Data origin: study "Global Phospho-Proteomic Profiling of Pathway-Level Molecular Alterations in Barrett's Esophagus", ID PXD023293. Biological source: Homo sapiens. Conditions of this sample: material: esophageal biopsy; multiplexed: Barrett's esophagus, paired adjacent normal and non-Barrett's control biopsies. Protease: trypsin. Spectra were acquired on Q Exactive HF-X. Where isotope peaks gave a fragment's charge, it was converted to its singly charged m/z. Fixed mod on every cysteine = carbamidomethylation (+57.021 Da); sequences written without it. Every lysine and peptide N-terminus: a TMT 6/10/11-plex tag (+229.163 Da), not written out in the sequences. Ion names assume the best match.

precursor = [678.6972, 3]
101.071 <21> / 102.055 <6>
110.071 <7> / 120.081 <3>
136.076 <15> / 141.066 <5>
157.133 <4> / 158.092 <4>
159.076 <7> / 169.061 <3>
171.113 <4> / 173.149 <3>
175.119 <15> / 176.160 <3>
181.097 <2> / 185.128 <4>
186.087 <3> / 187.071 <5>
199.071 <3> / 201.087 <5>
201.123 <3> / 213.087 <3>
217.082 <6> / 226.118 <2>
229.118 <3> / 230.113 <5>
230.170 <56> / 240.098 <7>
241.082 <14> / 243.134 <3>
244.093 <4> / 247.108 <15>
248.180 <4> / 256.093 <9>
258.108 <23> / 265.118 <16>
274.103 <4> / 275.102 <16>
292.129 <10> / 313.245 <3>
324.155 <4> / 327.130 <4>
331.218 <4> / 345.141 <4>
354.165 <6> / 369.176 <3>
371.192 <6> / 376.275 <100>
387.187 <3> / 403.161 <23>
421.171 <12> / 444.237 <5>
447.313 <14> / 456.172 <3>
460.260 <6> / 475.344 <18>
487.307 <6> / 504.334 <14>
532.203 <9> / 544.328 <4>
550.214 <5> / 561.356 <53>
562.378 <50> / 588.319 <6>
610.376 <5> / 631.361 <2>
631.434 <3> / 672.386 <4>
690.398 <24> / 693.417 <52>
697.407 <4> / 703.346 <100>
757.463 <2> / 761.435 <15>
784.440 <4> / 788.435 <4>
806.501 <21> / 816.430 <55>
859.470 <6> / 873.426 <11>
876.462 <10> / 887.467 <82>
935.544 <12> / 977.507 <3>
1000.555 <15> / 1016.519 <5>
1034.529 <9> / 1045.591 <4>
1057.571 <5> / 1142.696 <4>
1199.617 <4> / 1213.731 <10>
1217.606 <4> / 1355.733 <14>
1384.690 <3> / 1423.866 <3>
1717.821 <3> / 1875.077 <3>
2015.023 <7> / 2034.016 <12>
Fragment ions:
  101.071 imm. Q
  102.055 imm. E
  141.066 int(GT-18)
  157.133 int(LA-28)
  158.092 int(GQ-28)
  159.076 int(GT)
  171.113 int(LG)
  185.128 int(LA)
  186.087 int(GQ)
  187.071 int(DA)
  199.071 int(TD-18)
  201.087 int(AE)
  201.123 int(DL-28)
  217.082 int(TD)
  229.118 int(DL)
  230.113 int(EQ-28)
  230.170 cleaved tag
  240.098 int(EQ-18)
  244.093 int(QD)
  256.093 int(GTD-18)
  258.108 int(EQ)
  274.103 int(GTD)
  331.218 b(1)
  345.141 int(GTDA)
  376.275 y(1)
  387.187 int(LGTD)
  460.260 b(2)
  487.307 y(2)-17
  504.334 y(2)
  544.328 y(3)-17
  561.356 y(3)
  588.319 b(3)
  672.386 y(4)-18
  690.398 y(4)
  703.346 b(4)
  761.435 y(5)
  788.435 a(5)
  816.430 b(5)
  859.470 a(6)
  876.462 y(6)
  887.467 b(6)
  977.507 y(7)
  1000.555 b(7)
  1016.519 y(8)-18
  1034.529 y(8)
  1057.571 b(8)
Interpretation: TEQDLALGTDAEGQK - 0.99
Modifications: only the fixed ones | Monoisotopic mass: 2033.0683 Da | Precursor mass error: +0.7 ppm | Intensity explained: 60% | Bond coverage: 14 of 14 | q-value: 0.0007 | Precursor neutral mass: 2033.070 Da | Residues whose order the peaks leave open: none